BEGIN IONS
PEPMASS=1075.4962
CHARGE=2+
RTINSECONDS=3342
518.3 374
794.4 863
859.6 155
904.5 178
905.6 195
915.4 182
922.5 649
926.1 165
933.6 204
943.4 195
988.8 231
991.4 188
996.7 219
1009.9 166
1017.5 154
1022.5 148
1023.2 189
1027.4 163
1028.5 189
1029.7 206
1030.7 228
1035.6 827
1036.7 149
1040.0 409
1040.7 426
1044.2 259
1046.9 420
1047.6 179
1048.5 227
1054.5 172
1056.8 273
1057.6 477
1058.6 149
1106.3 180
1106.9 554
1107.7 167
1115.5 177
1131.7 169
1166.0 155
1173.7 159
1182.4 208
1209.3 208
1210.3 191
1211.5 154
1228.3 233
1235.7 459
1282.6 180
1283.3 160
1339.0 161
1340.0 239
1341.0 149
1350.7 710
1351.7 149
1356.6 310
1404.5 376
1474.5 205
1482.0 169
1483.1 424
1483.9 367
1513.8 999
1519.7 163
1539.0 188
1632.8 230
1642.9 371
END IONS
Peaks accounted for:
518.3	y4
794.4	y6
922.5	y7
1035.6	y8
1106.9	y9
1235.7	y10
1350.7	y11
1513.8	y12
1642.9	y13
943.4	y15^2+
915.4	b7
1115.5	b9
1356.6	b11
1519.7	b12
1632.8	b13
904.5	y7-H2O
905.6	y7-NH3
1027.4	b8-NH3
1036.7	y8 isotope
1107.7	y9 isotope
1351.7	y11 isotope
Assignment: YTNEEYDEALQYIEELK
Assignment confidence: high
Modified residues: none
Monoisotopic mass: 2148.9739 Da
Intensity explained: 45%
Bond coverage: 11 of 16
Protein's organism: Bacillus subtilis

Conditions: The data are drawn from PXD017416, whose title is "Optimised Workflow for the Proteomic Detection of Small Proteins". Derived from Bacillus subtilis subsp. subtilis str. 168. Recorded for this sample: strain: 168 trp+; material: cells (intracellular proteins); extract: Lys-C digest; method: LTQ Orbitrap Elite, CID. Spectra were acquired by CID fragmentation. The fragment scans are low resolution (about ±0.5 m/z).